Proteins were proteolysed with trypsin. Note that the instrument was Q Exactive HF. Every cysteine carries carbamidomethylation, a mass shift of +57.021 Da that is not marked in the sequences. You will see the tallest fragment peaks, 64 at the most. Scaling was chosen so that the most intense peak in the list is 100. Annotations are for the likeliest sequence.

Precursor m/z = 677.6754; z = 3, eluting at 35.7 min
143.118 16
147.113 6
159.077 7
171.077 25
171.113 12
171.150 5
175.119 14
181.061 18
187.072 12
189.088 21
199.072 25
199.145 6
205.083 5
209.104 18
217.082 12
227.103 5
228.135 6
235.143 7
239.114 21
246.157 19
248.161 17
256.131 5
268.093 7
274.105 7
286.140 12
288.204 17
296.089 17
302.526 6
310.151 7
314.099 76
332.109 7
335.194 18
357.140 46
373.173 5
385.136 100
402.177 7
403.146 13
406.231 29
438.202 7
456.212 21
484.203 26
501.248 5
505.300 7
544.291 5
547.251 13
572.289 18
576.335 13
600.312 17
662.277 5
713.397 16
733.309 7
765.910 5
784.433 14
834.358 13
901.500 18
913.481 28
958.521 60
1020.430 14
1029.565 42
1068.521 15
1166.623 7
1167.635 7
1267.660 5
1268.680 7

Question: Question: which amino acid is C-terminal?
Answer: Lysine, i.e. K.

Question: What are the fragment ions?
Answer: 147.11 y1 +K | 248.16 y2 +T | 335.19 y3 +S | 406.23 y4 +A | 505.30 y5 +V | 576.34 y6 +A | 901.50 y9 +PEV | 958.52 y10 +G | 1029.57 y11 +A | 1166.62 y12 +H | 1267.66 y13 +T | 217.08 b2 +ES | 332.11 b3 +D | 403.15 b4 +A | 199.07 b2-H2O | 314.10 b3-H2O | 385.14 b4-H2O | 484.20 b5-H2O | 189.09 a2 | 143.12 AV-CO internal | 159.08 AS internal | 171.11 AV internal | 171.15 VV-CO internal | 187.07 DA internal | 199.15 VV internal | 209.10 HA internal | 227.10 PE internal | 239.11 TH internal | 274.11 SDA internal | 286.14 DAV internal | 310.15 THA internal | 373.17 SDAV internal | 402.18 YTH internal | 501.25 VYTH internal | 1167.64 y12 13C

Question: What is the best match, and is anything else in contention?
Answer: ESDAVVYTHAGPEVAVASTK - 99%